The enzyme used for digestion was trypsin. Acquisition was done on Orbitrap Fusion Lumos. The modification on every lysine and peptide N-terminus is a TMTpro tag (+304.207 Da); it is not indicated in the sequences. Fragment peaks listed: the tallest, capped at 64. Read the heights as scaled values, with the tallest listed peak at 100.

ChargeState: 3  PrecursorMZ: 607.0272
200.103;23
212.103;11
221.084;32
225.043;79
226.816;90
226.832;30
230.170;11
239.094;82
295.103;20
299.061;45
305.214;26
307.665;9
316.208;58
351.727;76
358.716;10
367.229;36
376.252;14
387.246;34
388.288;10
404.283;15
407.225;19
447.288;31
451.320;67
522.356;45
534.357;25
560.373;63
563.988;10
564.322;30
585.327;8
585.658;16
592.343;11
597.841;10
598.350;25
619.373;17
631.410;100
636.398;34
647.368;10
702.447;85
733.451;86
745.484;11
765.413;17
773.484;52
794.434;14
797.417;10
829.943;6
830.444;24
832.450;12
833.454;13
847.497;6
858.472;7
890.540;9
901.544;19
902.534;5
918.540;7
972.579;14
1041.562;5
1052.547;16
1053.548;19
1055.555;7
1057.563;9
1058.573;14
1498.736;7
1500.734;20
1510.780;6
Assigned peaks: 305.214 whole tag; 358.716 y4-NH3++; 367.229 y4++; 376.252 b1; 447.288 b2; 451.320 y1; 522.356 y2; 560.373 b3; 619.373 y3-NH3; 631.410 b4; 636.398 y3; 702.447 b5; 733.451 y4; 745.484 a6; 773.484 b6; 847.497 y5; 901.544 b7; 918.540 y6; 972.579 b8
Likeliest peptide: AAIAAAQANPNAK (prob. 0.99)
PTMs: only the fixed ones | Calculated monoisotopic mass: 1818.0609 Da | Precursor error: -0.6 ppm | Matched intensity: 42% | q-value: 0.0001 | Observed mass: 1818.060 Da | Order taken from the database: none